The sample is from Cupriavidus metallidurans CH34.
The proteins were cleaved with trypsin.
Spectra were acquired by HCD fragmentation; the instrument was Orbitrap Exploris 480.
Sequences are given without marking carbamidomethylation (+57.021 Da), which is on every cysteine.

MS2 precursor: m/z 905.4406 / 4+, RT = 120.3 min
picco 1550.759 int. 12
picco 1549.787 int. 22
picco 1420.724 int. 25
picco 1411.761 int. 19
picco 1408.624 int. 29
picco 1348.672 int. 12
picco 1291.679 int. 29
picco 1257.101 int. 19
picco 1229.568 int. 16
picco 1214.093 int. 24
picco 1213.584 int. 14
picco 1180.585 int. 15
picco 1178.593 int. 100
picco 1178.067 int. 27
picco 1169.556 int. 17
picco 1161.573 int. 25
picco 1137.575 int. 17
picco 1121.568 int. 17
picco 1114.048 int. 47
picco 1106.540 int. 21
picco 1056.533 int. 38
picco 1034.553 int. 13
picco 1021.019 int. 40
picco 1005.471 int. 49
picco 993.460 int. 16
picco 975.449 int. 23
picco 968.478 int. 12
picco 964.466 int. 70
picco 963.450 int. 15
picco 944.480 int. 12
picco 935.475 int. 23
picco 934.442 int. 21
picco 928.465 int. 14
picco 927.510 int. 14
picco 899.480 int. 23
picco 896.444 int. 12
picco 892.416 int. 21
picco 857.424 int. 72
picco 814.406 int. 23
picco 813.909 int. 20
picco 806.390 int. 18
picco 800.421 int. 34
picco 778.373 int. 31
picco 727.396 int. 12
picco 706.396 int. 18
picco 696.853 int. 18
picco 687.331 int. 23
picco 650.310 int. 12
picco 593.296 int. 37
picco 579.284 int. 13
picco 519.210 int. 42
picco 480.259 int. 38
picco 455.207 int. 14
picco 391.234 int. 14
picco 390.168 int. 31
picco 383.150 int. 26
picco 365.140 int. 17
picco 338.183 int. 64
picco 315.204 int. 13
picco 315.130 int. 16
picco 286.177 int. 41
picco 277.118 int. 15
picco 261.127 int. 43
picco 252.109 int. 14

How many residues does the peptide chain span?
The peptide is 34 residues long.

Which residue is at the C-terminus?
R = arginine.

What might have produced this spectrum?
HNMPLGQGGTLSAQDALDVSAYFTAQPRPDYAAR
P(correct): 0.99
Alternative assignments: none

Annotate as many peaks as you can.
252.109  b2
315.130  int. AQD
365.140  b3-H2O
383.150  b3
480.259  y4
593.296  b5
650.310  b6
696.853  y12++
778.373  b7
813.909  y14++
814.406  y14++ M+1
857.424  y15++
892.416  b9
928.465  y8-NH3
964.466  y17++
975.449  b10-H2O
993.460  b10
1021.019  y18++
1056.533  y19++
1106.540  b11
1114.048  b22++
1169.556  y21-NH3++
1178.067  y21++
1213.584  y22++
1214.093  y22++ M+1
1229.568  b24-NH3++
1257.101  y23++

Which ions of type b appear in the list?
b2, b3, b5, b6, b7, b9, b10, b11 and b22.